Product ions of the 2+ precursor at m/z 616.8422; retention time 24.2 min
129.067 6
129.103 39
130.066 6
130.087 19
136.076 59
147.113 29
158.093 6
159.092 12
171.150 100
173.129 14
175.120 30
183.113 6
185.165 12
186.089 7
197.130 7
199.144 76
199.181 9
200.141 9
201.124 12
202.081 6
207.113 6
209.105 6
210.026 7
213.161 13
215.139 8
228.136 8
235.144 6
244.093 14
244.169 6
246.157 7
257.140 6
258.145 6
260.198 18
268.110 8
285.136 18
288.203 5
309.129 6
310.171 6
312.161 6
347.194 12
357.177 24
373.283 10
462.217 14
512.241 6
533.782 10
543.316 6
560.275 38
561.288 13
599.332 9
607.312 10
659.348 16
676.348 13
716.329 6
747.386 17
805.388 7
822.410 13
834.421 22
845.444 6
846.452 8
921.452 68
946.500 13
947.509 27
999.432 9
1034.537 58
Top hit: VVISSATLDAEK
Estimated confidence: secure
Modifications: none; Calculated mass: 1231.6660 Da; Neutral mass: 1231.670 Da; Residues whose order the peaks leave open: T7-L8, A10-E11
Assignments: 147.113: y1, 347.194: y3, 462.217: y4, 676.348: y6, 747.386: y7, 834.421: y8, 921.452: y9, 1034.537: y10, 199.144: b2, 129.103: y1-H2O, 130.087: y1-NH3, 258.145: y2-H2O, 171.150: a2, 173.129: internal IS-CO, 183.113: internal IS-H2O, 185.165: internal VI-CO, 197.130: internal TL-H2O, 201.124: internal IS, 213.161: internal VI, 215.139: internal TL

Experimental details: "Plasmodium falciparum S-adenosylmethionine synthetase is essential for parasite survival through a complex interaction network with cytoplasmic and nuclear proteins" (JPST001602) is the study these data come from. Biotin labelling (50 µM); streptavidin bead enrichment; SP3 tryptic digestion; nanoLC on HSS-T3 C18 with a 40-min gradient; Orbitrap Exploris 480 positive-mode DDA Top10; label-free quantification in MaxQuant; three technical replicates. Recorded for this sample: organism: Plasmodium falciparum; strain: NF54; extract: streptavidin pull-down of biotinylated proteins; method: nanoLC-MS/MS Orbitrap Exploris 480 DDA positive mode. Proteins were digested with trypsin. Fragmentation by HCD.